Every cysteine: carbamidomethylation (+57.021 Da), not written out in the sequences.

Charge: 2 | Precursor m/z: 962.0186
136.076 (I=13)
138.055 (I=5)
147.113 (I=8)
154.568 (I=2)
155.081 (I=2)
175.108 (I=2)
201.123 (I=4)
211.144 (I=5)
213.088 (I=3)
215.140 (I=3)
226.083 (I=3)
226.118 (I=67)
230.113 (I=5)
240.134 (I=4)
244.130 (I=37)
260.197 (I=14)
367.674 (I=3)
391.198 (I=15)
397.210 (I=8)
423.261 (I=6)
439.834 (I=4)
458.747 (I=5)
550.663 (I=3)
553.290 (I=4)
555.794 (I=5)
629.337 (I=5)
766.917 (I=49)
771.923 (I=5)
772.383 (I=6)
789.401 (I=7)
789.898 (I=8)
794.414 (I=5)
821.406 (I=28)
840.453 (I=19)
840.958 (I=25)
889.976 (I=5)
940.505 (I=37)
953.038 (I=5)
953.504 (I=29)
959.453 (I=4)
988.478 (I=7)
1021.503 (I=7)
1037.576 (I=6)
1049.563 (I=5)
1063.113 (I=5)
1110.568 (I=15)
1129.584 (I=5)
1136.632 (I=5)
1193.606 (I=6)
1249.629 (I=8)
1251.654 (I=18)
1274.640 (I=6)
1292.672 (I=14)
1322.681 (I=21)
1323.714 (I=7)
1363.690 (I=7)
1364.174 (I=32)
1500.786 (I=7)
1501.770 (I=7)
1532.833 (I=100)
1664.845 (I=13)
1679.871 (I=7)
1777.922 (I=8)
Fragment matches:
y1 +K	147.113
y2 +L	260.197
y3 +Y	423.261
y6 +IEE	794.414
y8 +SR	1037.576
y9 +V	1136.632
y10 +D	1251.654
y11 +A	1322.681
y13 +PL	1532.833
y13^2	766.917
y14 +F	1679.871
y14^2	840.453
y15^2 +V	889.976
b2 +(+43.01)-TV	244.130
b3 +F	391.198
b10	1129.584
b13 +IEE	1500.786
b2-H2O	226.118
parent-NH3^2	953.504
internal-PL	211.144
internal-PLAD	397.210
immonium Y	136.076
y14^2 isotope	840.958
Candidates, best first:
* (+43.01)-TVFPLADVSRIEEYLK 0.99
PTMs: carbamylation on the N-terminus; Elemental formula: C88H139N21O27; Theoretical neutral mass: 1922.0149 Da; Protein: Cell surface hyaluronidase CEMIP2 (CEMIP2, Q9UHN6); Location: 1263-1278; Organism: Homo sapiens

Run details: Species: Homo sapiens. Sample details: strain: U2OS; treatment: hydroxyurea; time: 24 h; extract: His10-SUMO-2 conjugate purification (denaturing). Protein digestion was performed with trypsin. Fragmentation was done with HCD.